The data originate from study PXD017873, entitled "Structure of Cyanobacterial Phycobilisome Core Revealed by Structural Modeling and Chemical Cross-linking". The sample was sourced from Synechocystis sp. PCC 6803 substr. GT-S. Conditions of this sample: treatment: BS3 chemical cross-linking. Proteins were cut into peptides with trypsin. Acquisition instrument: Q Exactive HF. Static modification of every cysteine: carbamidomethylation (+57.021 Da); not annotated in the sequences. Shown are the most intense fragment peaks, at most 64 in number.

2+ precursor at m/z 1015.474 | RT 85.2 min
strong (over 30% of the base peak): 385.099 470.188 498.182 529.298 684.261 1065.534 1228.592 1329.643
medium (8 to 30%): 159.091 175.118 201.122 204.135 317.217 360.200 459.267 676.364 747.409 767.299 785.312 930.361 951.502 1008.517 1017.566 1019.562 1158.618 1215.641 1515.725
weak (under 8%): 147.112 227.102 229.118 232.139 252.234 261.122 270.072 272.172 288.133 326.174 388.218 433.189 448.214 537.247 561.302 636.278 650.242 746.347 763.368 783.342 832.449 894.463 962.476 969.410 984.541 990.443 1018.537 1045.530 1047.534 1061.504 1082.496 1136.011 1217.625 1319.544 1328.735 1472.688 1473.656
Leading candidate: DNGDIWTYGGGFAFPDLGK
Confidence in the match: 0.85
Other candidates: another sequence or form - 0.15
Theoretical neutral mass: 2028.9218 Da
Share of listed intensity explained: 67%
Bonds covered: 13 of 18
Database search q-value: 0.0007
Organism: Synechocystis sp.
Neutral mass: 2028.933 Da
Order not shown by the fragments: D1-I5, P15-D16
Matched peaks: 147.112 y1 | 159.091 Imm-W | 201.122 int DI-CO | 204.135 y2 | 229.118 int DI | 270.072 b3-NH3 | 288.133 int WT | 317.217 y3 | 385.099 b4-NH3 | 498.182 b5-NH3 | 529.298 y5 | 676.364 y6 | 684.261 b6-NH3 | 747.409 y7 | 785.312 b7-NH3 | 894.463 y8 | 951.502 y9 | 1008.517 y10 | 1047.534 y11-H2O | 1065.534 y11 | 1228.592 y12 | 1329.643 y13 | 1515.725 y14